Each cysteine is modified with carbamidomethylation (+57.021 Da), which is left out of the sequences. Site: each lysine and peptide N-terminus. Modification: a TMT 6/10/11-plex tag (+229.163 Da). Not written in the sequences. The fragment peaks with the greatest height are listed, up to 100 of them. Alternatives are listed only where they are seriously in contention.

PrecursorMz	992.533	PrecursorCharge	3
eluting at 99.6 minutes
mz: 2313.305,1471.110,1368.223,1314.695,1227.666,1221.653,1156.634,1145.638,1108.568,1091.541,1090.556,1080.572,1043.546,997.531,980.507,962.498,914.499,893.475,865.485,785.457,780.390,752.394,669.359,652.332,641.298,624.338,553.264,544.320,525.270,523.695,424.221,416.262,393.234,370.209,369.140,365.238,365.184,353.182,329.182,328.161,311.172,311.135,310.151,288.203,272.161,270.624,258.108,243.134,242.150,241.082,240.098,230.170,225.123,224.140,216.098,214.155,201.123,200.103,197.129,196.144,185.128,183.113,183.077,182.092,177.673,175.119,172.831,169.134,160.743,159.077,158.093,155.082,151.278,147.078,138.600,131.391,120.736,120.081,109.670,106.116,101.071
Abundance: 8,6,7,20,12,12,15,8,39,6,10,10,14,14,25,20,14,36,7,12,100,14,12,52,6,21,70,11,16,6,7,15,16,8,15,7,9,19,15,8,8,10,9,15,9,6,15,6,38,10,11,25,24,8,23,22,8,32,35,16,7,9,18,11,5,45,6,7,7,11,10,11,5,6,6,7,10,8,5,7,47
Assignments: y1 175.119; y2 288.203; y3 416.262; y4 544.320; y6 785.457; y7 914.499; y8 1043.546; y9 1156.634; y10 1227.666; y11 1314.695; b1 393.234; b2 553.264; b3 652.332; b4 780.390; b5 893.475; b6 980.507; b7 1108.568; b8 1221.653; y1-NH3 158.093; b6-H2O 962.498; b7-H2O 1090.556; b7-NH3 1091.541; a1 365.238; a2 525.270; a3 624.338; a4 752.394; a5 865.485; a7 1080.572; int(SA) 159.077; int(LS-H2O) 183.113; int(AL) 185.128; int(QA) 200.103; int(LS) 201.123; int(QL-CO) 214.155; int(SQ) 216.098; int(LE-H2O) 225.123; int(EQ-H2O) 240.098; int(QL) 242.150; int(LE) 243.134; int(EQ) 258.108; int(ISA) 272.161; int(QLS-H2O) 311.172; int(QAQ) 328.161; int(QLS) 329.182; int(QIQ) 370.209; immonium Q 101.071; cleaved tag 230.170
Potential peptides:
#1 YCVQLSQIQAQISALEEQLQQIR (prob. 99%)
Modifications: only the fixed ones
Molecular formula: C126[13C]4H216N35[15N]O41S
Theoretical neutral mass: 2974.5749 Da
Share of listed intensity explained: 75%
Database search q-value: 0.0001
From protein: Keratin, type I cytoskeletal 10 (KRT10, P13645)
Residues: 400-422
Species: Homo sapiens
Order not shown by the fragments: Q9-I12, Q18-L19

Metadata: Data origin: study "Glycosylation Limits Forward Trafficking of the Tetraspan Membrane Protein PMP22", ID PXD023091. Organism: Homo sapiens. Conditions of this sample: strain: HEK293; material: cell lysate; treatment: anti-myc co-immunoprecipitation (PMP22 bait); extract: anti-myc immunoprecipitate; method: TMT 6-plex, MudPIT LC-MS/MS. The protease used was trypsin. Fragmentation by HCD.